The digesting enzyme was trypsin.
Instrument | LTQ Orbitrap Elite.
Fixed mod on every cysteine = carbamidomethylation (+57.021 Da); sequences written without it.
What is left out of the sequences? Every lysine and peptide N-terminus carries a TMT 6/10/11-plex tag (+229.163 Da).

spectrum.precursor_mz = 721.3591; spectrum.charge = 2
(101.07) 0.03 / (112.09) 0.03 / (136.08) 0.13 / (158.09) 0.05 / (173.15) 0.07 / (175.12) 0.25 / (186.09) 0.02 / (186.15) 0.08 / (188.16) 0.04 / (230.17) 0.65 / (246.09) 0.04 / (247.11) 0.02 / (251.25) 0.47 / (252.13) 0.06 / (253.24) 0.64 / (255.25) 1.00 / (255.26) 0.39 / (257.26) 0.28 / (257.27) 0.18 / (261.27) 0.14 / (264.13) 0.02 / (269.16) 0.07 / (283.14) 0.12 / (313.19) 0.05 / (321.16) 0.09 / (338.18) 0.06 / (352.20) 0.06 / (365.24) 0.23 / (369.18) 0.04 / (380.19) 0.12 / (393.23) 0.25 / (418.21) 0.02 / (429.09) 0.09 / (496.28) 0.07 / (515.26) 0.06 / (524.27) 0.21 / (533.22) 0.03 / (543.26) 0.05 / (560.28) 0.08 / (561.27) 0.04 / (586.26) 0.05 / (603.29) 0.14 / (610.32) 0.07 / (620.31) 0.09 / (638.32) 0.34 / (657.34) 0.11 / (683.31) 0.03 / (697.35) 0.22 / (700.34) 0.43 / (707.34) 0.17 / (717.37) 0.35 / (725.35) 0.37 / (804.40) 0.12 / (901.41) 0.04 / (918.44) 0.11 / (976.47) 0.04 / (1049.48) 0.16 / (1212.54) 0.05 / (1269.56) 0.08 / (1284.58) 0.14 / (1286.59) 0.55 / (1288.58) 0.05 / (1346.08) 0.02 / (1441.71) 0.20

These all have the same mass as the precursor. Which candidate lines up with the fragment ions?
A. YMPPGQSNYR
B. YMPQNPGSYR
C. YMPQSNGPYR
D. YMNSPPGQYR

D
The matched b and y ions number 6 for A, 6 for B, 6 for C and 12 for D.

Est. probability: 0.99
Peak assignments: 230.17 -> whole tag | 700.34 -> y6-NH3+ | 725.35 -> b4+ | 717.37 -> y6+ | 638.32 -> b3+ | 393.23 -> b1+ | 175.12 -> y1+ | 365.24 -> a1+ | 697.35 -> a4+ | 524.27 -> b2+ | 1441.71 -> parent+ | 707.34 -> b4-H2O+ | 1049.48 -> y9+ | 603.29 -> y5-NH3+ | 136.08 -> immonium Y | 804.40 -> y7+ | 380.19 -> int PPGQ | 283.14 -> int PGQ | 918.44 -> y8+ | 620.31 -> y5+ | 321.16 -> y2-NH3+ | 610.32 -> a3+ | 496.28 -> a2+ | 338.18 -> y2+ | 252.13 -> int PPG | 543.26 -> int PPGQY | 158.09 -> y1-NH3+ | 901.41 -> y8-NH3+ | 976.47 -> b7+ | 112.09 -> immonium R-NH3 | 101.07 -> immonium Q